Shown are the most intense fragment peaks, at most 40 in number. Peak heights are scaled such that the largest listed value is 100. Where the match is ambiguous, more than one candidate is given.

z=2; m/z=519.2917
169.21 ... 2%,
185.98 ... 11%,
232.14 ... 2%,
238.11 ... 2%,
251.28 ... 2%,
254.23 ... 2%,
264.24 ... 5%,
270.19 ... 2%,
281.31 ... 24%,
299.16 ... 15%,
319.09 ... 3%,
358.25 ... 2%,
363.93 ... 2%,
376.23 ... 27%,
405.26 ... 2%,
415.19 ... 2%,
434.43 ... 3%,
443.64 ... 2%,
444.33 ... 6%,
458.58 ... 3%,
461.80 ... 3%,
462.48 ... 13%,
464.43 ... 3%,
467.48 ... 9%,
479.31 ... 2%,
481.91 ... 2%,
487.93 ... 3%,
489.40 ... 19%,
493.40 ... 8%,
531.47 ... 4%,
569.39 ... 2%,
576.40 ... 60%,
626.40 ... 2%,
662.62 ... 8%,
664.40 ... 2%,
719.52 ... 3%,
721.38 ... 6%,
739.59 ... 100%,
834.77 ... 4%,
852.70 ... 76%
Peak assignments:
y2 +GR 232.14
y3 +S 319.09
y4 +G 376.23
y5 +L 489.40
y6 +S 576.40
y7 +Y 739.59
y8 +L 852.70
b2 +GK 185.98
b3 +L 299.16
b4 +Y 462.48
b6 +SL 662.62
b7 +G 719.52
y4-H2O 358.25
y7-H2O 721.38
b2-NH3 169.21
b3-H2O 281.31
b4-H2O 444.33
b5-H2O 531.47
a4 434.43
Candidate: GKLYSLGSGR
How sure: 0.99
Next best: none found
Formula: C45H76N14O14
Precursor mass error: +2.2 ppm
Bond coverage: 7 of 9
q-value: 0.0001
Protein match: 2',3'-cyclic-nucleotide 3'-phosphodiesterase (CNP, P06623)
Organism: Bos taurus
Stretches of unproven order: G1-K2, G9-R10

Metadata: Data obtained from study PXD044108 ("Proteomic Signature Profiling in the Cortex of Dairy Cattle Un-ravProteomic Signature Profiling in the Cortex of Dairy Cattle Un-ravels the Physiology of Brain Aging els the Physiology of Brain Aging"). The sample was taken from Bos taurus. Experimental condition: material: brain cortex; health: healthy; treatment: adult (7-12 years). Digestion protease: trypsin. Measured on LTQ Orbitrap (CID). Fragments were measured at unit resolution, so match them within 0.5 m/z.